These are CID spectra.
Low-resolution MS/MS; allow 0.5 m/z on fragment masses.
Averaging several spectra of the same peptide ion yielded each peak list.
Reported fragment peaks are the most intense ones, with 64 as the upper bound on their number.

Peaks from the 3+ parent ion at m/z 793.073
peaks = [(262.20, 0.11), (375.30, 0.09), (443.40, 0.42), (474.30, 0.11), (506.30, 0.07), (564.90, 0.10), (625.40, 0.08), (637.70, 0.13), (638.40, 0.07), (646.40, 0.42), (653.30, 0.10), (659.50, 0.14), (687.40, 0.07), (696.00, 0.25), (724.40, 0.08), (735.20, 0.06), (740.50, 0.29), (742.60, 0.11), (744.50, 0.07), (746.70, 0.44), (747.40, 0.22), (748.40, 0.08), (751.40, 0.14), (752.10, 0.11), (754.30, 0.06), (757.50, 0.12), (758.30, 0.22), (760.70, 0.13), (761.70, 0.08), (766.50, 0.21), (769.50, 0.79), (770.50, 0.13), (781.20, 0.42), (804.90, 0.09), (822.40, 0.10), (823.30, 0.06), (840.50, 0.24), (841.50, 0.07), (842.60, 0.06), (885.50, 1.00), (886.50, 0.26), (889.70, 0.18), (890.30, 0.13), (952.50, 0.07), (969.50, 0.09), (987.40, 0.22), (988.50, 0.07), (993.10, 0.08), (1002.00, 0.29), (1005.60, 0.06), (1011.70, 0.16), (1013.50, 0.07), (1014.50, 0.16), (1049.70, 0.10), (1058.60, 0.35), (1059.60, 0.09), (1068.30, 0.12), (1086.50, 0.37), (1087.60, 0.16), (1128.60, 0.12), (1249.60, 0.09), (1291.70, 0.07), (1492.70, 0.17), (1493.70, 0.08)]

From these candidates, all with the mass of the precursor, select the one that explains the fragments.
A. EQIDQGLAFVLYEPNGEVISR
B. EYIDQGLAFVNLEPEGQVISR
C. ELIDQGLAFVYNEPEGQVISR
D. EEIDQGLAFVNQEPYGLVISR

It is C, ELIDQGLAFVYNEPEGQVISR. For the b and y ions, the match counts are 6 for A, 10 for B, 22 for C and 7 for D.

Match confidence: firm
Interpreted peaks: 262.20 -> y(2); 375.30 -> y(3); 443.40 -> y(8)++; 474.30 -> y(4); 564.90 -> y(10)++; 625.40 -> b(11)++; 638.40 -> b(6)-H2O; 646.40 -> y(11)++; 659.50 -> y(6); 696.00 -> y(12)++; 746.70 -> b(13)++; 751.40 -> b(7)-H2O; 769.50 -> b(7) or y(13)++; 804.90 -> y(14)++; 822.40 -> b(8)-H2O; 823.30 -> b(8)-H2O isotope; 840.50 -> b(8); 841.50 -> b(8) isotope; 885.50 -> y(8); 886.50 -> y(8) isotope; 890.30 -> y(16)++; 952.50 -> b(17)++; 969.50 -> b(9)-H2O; 987.40 -> b(9); 988.50 -> b(9) isotope; 993.10 -> b(18)-H2O++; 1002.00 -> b(18)++; 1011.70 -> y(18)++; 1014.50 -> y(9); 1049.70 -> b(19)-H2O++; 1058.60 -> b(19)++; 1068.30 -> y(19)++; 1086.50 -> b(10); 1087.60 -> b(10) isotope; 1128.60 -> y(10); 1249.60 -> b(11); 1291.70 -> y(11); 1492.70 -> b(13); 1493.70 -> b(13) isotope